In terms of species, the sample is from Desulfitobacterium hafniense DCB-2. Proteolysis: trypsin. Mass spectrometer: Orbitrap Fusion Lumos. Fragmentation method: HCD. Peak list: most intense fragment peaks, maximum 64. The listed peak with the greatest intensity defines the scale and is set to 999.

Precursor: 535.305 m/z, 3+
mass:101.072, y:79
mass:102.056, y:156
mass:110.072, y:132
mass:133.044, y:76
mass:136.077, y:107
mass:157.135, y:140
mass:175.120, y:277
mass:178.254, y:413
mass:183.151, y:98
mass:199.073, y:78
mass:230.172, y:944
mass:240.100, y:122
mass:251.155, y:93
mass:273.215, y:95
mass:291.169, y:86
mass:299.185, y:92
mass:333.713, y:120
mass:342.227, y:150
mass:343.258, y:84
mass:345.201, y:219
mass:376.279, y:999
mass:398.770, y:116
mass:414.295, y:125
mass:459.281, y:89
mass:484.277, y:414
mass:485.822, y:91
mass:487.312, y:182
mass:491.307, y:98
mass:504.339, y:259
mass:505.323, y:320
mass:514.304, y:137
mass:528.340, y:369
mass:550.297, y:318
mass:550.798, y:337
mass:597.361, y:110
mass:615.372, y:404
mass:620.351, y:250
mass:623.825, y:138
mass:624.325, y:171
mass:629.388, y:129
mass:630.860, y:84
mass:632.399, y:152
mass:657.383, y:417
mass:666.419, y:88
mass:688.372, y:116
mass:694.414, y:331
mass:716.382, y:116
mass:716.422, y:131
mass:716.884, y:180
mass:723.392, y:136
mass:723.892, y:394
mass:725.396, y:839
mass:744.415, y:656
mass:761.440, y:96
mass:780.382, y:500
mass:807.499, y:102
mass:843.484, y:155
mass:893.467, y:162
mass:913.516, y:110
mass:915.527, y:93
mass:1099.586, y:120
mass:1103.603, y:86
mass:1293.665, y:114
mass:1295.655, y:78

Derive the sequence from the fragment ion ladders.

With a charge of 3+, the precursor at m/z 535.305 amounts to 1602.893 Da as a neutral molecule.

y series, read from the C-terminus, starting from water plus a proton (19.018):
y1 376.279: +357.261 = K(+229.16)
y2 505.323: +129.044 = E
y3 620.351: +115.028 = D
y4 780.382: +160.031 = C(+57.02)
y5 893.467: +113.085 = L/I
y7 1103.603: +210.136 = a gap that fits L/I + P (order open)
Final y -> MH+: 500.30 = a gap that fits D + R, after taking off the terminal +229.16 (order open)

b fragments, read from the N-terminus, starting with one proton (1.007):
b1 345.201: +344.194 = D with the terminal +229.16
b? 1099.586: +754.385 = a gap that this step does not resolve
From the final b ion to the full peptide (MH+, water subtracted): 486.30 = a gap that fits E + K(+229.16) (order open)

The complement of y 1103.603 lies 156.10 from b 345.201: R

Result: (+229.16)-DR(210.136 Da)LC(+57.02)DEK(+229.16), incomplete where a mass is shown. Each L may be isoleucine.

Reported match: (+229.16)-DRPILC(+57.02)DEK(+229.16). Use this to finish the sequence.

210.136: PI, 210.137 by calculation
Its calculated mass is 1602.881 Da, and the precursor gives 1602.893.

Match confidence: secure
Annotated peaks: 376.279 (y(1)), 505.323 (y(2)), 620.351 (y(3)), 780.382 (y(4)), 893.467 (y(5)), 1103.603 (y(7)), 345.201 (b(1)), 251.155 (b(2)^2), 1099.586 (b(7)), 550.297 (b(7)^2), 487.312 (y(2)-H2O), 484.277 (b(2)-NH3), 291.169 (b(3)-NH3^2), 694.414 (b(4)-NH3), 807.499 (b(5)-NH3), 102.056 (imm(E)), 133.044 (imm(C(cam))), 230.172 (intact tag), 550.798 (b(7)^2 isotope)